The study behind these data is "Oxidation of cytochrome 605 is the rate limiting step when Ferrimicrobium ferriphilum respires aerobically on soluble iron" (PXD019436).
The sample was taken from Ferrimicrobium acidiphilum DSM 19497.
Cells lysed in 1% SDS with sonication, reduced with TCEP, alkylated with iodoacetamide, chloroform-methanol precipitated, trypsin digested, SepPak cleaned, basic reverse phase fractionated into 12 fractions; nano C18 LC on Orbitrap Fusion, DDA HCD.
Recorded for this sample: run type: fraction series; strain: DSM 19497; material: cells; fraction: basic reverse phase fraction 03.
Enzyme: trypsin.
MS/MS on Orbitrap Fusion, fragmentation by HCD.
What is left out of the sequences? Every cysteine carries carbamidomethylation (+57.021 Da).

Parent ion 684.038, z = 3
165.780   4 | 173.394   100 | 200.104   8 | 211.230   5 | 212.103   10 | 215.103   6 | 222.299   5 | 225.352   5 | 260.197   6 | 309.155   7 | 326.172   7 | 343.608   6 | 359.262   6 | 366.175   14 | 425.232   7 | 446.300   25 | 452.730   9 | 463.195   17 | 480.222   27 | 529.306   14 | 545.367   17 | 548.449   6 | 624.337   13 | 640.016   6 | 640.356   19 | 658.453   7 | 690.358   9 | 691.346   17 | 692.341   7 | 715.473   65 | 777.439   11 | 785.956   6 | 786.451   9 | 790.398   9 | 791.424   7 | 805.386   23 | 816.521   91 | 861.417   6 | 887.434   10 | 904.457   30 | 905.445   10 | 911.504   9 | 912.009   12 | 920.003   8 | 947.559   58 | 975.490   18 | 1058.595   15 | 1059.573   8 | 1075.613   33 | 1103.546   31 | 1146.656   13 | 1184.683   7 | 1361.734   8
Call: GGPPGNPIDVAQMTGLVSVLK
Confidence: almost certain
Modified residues: none | Elemental formula: C90H152N24O28S | Explained intensity: 71% | Backbone bonds with an ion: 16 of 20 | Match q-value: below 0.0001 | Source protein: Periplasmic binding protein domain-containing protein (FEAC_28220, A0A0D8FQN3) | Protein's organism: Ferrimicrobium acidiphilum | Residues whose order the peaks leave open: G1-P3, P7-I8, L20-K21
Marked peaks: y(8) (816.521), y(7) (715.473), y(9) (947.559), y(10) (1075.613), b(12) (1103.546), b(10) (904.457), b(6) (480.222), y(4) (446.300), b(9) (805.386), b(11) (975.490), b(6)-NH3 (463.195), y(5) (545.367), y(10)-NH3 (1058.595), y(10)-H2O 2+ (529.306), b(5) (366.175), y(11) (1146.656), int. PIDVAQ (624.337), y(18)-NH3 2+ isotope (912.009), y(15)-NH3 2+ (777.439), b(10)-NH3 (887.434), b(3) (212.103), b(8) (690.358), y(18)-NH3 2+ (911.504), int. AQ (200.104), y(18) 2+ (920.003), y(6) (658.453), b(4) (309.155), int. PID (326.172), y(3) (359.262), int. DV (215.103), y(2) (260.197), y(15) 2+ (785.956)